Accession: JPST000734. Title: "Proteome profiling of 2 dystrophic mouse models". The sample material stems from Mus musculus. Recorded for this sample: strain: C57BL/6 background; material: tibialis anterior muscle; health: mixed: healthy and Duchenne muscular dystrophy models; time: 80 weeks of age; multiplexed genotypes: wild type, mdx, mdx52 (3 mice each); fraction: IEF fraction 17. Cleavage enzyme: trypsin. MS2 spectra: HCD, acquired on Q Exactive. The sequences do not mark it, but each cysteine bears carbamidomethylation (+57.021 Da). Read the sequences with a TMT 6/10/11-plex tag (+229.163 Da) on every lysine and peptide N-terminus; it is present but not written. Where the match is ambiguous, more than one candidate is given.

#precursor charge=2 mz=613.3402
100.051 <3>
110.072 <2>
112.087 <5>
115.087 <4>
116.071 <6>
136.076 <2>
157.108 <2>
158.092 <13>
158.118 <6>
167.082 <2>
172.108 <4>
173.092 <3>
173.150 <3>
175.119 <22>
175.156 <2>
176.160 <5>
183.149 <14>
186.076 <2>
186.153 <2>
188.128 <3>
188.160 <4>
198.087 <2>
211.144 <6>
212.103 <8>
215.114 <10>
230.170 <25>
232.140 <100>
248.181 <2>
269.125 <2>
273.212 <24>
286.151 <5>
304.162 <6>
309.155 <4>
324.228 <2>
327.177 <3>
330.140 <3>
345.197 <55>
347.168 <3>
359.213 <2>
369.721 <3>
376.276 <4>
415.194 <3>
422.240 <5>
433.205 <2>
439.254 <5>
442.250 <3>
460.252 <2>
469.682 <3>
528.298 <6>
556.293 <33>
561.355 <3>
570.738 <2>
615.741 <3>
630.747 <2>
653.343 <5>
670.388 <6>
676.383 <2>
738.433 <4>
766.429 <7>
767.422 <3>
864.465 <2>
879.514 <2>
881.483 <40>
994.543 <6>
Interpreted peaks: 112.087 -> immonium R-NH3; 157.108 -> y1-H2O; 158.092 -> y1-NH3; 175.119 -> y1; 183.149 -> internal PI-CO; 211.144 -> internal PI; 212.103 -> internal PN; 215.114 -> y2-NH3; 230.170 -> cleaved tag; 232.140 -> y2; 309.155 -> internal PNP; 324.228 -> internal PII; 330.140 -> y3-NH3; 345.197 -> b1; 347.168 -> y3; 422.240 -> internal PNPI; 439.254 -> internal PIID; 442.250 -> b2; 460.252 -> y4; 528.298 -> a3; 556.293 -> b3; 653.343 -> b4; 670.388 -> y6; 738.433 -> a5; 766.429 -> b5; 864.465 -> y8-NH3; 879.514 -> b6; 881.483 -> y8; 994.543 -> b7
Peptide call: DPNPIIDGR [0.99]
Molecular formula: C50[13C]4H89N14[15N]O17
Share of listed intensity explained: 76%
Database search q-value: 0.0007
Precursor neutral mass: 1224.666 Da
Residues the ladder does not order: none